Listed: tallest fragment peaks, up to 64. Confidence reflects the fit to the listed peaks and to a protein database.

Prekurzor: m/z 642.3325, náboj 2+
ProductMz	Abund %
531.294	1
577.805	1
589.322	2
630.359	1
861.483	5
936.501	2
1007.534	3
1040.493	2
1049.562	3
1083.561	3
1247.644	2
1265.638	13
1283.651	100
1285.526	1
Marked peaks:
y6+ 861.483
y8+ 1049.562
Likeliest peptide: AYSTPDK[hydroxyisobutyryl]IFR [outside chance, 35%]

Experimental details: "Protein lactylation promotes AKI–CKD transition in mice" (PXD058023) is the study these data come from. Organism(s): Mus musculus. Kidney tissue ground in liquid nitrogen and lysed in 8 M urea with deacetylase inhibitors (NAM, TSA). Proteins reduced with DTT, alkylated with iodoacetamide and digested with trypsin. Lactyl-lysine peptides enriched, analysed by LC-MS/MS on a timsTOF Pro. Conditions of this sample: material: kidney. For digestion, trypsin was used. Which instrument? timsTOF Pro. Fragments with a clear isotope pattern were recalculated as singly charged ions.